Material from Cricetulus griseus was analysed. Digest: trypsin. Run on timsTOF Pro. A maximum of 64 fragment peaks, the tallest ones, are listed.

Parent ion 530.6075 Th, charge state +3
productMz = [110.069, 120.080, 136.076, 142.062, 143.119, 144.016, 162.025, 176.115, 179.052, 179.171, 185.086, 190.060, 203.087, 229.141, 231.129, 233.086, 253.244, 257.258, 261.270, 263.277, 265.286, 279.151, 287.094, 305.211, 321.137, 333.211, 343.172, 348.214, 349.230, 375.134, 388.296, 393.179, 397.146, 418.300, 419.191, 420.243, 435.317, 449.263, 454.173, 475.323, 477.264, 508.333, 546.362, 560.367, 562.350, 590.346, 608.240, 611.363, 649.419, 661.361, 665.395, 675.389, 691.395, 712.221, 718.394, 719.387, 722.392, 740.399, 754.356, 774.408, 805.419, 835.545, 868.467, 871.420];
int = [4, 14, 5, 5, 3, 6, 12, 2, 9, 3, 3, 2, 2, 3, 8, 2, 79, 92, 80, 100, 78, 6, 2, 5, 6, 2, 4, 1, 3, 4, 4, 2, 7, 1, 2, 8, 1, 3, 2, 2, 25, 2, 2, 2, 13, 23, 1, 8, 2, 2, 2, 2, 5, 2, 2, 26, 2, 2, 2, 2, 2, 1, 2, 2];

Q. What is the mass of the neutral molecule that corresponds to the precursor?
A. Mass (neutral) 1588.801 Da, computed as (m/z − 1.00728) × 3.

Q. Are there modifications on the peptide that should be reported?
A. Yes (a TMTpro tag on the N-terminus, a TMTpro tag on K7 and carbamidomethylation on C8).

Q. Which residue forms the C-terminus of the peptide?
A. Cysteine (C)

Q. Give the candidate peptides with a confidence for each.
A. (tmtpro)-DGLEMEK(tmtpro)C(cam)
Match confidence: 0.99

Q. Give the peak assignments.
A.
y1+ 179.052
b1+ 420.243
a2+ 449.263
b2+ 477.264
a3+ 562.350
b3+ 590.346
a4+ 691.395
b4+ 719.387
y3-H2O+ 722.392
y3+ 740.399
y4+ 871.420

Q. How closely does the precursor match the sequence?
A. Calculation gives m/z 530.6101, hence an error of -5.0 ppm.

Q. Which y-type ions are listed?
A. y1, y3 and y4.

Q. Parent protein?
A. Translationally-controlled tumor protein (LOC100762800, G3HBF3), residues 176 to 183 (shared; other genes: 4).